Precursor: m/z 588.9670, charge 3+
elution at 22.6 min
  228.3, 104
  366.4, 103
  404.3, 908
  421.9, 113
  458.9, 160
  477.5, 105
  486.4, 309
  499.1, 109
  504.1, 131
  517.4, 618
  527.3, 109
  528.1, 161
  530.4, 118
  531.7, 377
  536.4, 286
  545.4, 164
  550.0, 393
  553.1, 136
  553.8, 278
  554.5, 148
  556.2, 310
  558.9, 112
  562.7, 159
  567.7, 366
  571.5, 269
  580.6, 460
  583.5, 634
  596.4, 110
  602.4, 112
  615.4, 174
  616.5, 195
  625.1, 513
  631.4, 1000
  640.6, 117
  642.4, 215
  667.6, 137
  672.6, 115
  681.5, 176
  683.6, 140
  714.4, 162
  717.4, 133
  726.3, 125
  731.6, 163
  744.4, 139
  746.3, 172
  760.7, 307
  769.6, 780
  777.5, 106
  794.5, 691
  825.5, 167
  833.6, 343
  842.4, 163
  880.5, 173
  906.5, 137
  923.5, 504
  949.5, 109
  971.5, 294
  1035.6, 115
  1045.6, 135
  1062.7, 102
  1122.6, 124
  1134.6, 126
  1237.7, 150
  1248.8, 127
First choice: VKD(cam)KDAQEYNISAAR (moderate, 65%) / VKDKD(cam)AQEYNISAAR (very weak, 15%) / VKDK(cam)DAQEYNISAAR (very weak, 5%)
Observed mass: 1763.879 Da
Fragment ions (first sequence): b2 or y2-H2O (228.3) | y4 (404.3) | b7++ (421.9) | b8++ (486.4) | y5 (517.4) | y14+++ (556.2) | b9-H2O++ (558.9) | b9++ (567.7) | a5 (615.4) | b10++ (625.1) | y6 (631.4) | b11-H2O++ (672.6) | b11++ (681.5) | y12++ (683.6) | b6 (714.4) | b13++ (760.7) | y13++ (769.6) | y7-NH3 (777.5) | y7 (794.5) | y14++ (833.6) | b7 (842.4) | y8-NH3 (906.5) | y8 (923.5) | b8 (971.5) | y10 (1122.6) | b9 (1134.6) | y11 (1237.7) | b10 (1248.8)

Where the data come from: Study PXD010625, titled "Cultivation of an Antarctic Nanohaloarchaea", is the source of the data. Sample details: run type: fraction series; organism: Candidatus Nanohaloarchaeum antarcticus with Halorubrum lacusprofundi (enrichment co-culture); material: cells (whole cell protein extract); extract: SDS-PAGE gel slice, in-gel trypsin digest; fraction: gel slice 52-95 kDa. Peptides were produced with trypsin as the protease. Acquisition was done on Orbitrap Fusion Lumos. Fragment m/z values are accurate only to about 0.5.